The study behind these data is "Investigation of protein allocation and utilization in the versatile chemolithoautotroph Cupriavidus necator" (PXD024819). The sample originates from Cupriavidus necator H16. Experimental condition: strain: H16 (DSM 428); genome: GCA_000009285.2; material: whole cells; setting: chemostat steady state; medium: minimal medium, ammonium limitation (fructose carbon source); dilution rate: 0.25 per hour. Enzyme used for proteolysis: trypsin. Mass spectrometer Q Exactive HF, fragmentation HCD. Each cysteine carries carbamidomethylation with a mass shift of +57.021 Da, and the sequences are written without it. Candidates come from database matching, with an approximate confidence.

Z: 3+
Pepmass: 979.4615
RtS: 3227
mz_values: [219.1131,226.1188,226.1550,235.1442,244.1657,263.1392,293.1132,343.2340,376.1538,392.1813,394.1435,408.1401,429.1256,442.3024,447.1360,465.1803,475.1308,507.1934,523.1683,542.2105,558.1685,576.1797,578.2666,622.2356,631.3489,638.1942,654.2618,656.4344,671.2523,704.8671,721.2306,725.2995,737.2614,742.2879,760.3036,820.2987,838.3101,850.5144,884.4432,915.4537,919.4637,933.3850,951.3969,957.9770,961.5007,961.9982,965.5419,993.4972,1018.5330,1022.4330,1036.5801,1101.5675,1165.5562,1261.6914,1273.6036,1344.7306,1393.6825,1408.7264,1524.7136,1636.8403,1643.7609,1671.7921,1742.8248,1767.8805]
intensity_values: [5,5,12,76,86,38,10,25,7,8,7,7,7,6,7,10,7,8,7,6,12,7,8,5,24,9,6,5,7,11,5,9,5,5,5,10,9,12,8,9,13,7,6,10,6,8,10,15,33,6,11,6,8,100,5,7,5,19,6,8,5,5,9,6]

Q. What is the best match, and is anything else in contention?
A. VYEDDDTIAFMDIM(ox)PQADGHTLVVPK (99%)

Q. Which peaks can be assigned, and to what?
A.
* 219.11 = internal AF
* 226.12 = internal PQ
* 226.16 = y2-H2O
* 235.14 = a2
* 244.17 = y2
* 263.14 = b2
* 293.11 = internal YE
* 343.23 = y3
* 376.15 = internal DIM(ox)
* 392.18 = b3
* 394.14 = internal FMD
* 408.14 = internal YED
* 442.30 = y4
* 447.14 = internal DDDT
* 465.18 = internal AFMD
* 475.13 = internal EDDD
* 507.19 = internal MDIM(ox)
* 523.17 = internal YEDD
* 622.24 = b5
* 631.35 = y12 2+
* 656.43 = y6
* 704.87 = y13 2+
* 737.26 = b6
* 820.30 = b7-H2O
* 838.31 = b7
* 850.51 = y8
* 884.44 = y16 2+
* 933.39 = b8-H2O
* 951.40 = b8
* 957.98 = y17 2+
* 961.50 = y18-CH4SO 2+
* 962.00 = y18-CH4SO 2+ 13C
* 965.54 = y9
* 993.50 = y18 2+
* 1022.43 = b9
* 1036.58 = y10
* 1261.69 = y12
* 1344.73 = y13-CH4SO
* 1408.73 = y13
* 1636.84 = y15
* 1767.88 = y16